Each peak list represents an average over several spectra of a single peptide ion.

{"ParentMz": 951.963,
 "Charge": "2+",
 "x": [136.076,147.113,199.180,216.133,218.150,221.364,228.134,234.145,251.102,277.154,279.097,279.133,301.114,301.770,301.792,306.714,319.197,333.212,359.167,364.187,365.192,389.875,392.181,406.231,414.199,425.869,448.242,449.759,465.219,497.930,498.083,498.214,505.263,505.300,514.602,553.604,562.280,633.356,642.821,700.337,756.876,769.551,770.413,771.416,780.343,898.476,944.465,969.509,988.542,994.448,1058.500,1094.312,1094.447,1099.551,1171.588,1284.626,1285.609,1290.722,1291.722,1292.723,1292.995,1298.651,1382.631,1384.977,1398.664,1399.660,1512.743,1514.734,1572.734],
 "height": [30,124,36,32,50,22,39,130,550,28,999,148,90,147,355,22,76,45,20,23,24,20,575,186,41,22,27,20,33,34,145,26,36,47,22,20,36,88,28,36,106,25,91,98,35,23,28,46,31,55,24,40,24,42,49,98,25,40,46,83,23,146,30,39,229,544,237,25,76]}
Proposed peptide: DYIIN[Deamidated]GQEAQHQVSTAK (fairly high); or DYIINGQ[Deamidated]EAQHQVSTAK (very low)
Modifications: deamidation on N5; Chemical formula: C81H127N23O30; Protein's organism: Escherichia coli; Order not shown by the fragments: D1-Y2, N5-E8
Interpreted peaks, assuming the first: {"Y immonium": 136.076, "y1+": 147.113, "y2+": 218.150, "internal QV": 228.134, "a2+": 251.102, "internal YI": 277.154, "b2+": 279.097, "internal N[Deamidated]GQ": 301.114, "y3+": 319.197, "a3+": 364.187, "internal HQV": 365.192, "b3+": 392.181, "y4+": 406.231, "internal IN[Deamidated]GQ": 414.199, "internal AQHQ": 465.219, "b4+": 505.263, "y5+": 505.300, "y6+": 633.356, "y7+": 770.413, "y8+": 898.476, "y9+": 969.509}

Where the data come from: Sample organism: Escherichia coli. Precursors were fragmented using HCD.